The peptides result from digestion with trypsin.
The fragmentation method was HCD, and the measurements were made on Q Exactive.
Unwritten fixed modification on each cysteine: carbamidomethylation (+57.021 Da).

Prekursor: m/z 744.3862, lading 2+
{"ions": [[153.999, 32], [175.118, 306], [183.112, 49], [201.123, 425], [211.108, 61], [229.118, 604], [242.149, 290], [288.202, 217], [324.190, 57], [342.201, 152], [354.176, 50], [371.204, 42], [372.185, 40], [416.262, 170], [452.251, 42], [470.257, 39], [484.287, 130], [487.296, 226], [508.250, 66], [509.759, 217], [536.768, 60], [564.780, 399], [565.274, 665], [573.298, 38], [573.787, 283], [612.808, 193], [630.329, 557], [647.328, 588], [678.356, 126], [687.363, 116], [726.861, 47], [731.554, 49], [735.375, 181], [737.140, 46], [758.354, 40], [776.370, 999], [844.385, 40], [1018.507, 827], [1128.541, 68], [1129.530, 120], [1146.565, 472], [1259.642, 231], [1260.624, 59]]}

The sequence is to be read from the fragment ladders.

From precursor m/z 744.3862 and charge 2+, the neutral mass comes to 1486.758 Da.

y series (read from the C-terminus; start 19.018, water plus a proton):
y1 175.118: +156.100 = R
y2 288.202: +113.084 = L/I
y3 416.262: +128.060 = Q
y4 487.296: +71.034 = A
y5 647.328: +160.032 = C(+57.02)
y6 776.370: +129.042 = E
y? 1018.507: +242.137 = a mass that would fit E + L/I, or K + N
y? 1146.565: +128.058 = Q
y? 1259.642: +113.077 = L/I
Step from the final y ion to the whole peptide (MH+): 228.12 = a mass that would fit D + L/I, or E + V

b ladder, starting at 1.007 for a proton, read from the N-terminus:
b2 229.118: +228.111 = a mass that would fit D + L/I, or E + V, or M + P
b3 342.201: +113.083 = L/I
b4 470.257: +128.056 = Q

Reading, N- to C-terminus: <gap 228.111>LQ<gap 242.137>ECAQLR (unresolved stretches are given as masses). Mass does not tell L from I, so L stands for either.

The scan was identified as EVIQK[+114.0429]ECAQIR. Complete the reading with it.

- EV: calculated 228.111, observed 228.111
- K[+114.0429]: calculated 242.138, observed 242.137
Its calculated mass is 1486.756 Da, and the precursor gives 1486.758.

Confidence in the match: confident
What each peak is: 175.12 is y1; 201.12 is a2; 211.11 is b2-H2O; 229.12 is b2; 242.15 is internal IQ; 288.20 is y2; 324.19 is b3-H2O; 342.20 is b3; 354.18 is internal K[+114.0429]E-H2O; 371.20 is internal QK[+114.0429]; 372.19 is internal K[+114.0429]E; 416.26 is y3; 452.25 is b4-H2O; 470.26 is b4; 484.29 is internal IQK[+114.0429]; 487.30 is y4; 509.76 is y7++; 564.78 is y8-H2O++; 565.27 is y8-NH3++; 573.79 is y8++; 630.33 is y9++; 647.33 is y5; 735.38 is p-H2O++; 758.35 is y6-H2O; 776.37 is y6; 1018.51 is y7; 1129.53 is y8-NH3; 1146.57 is y8; 1259.64 is y9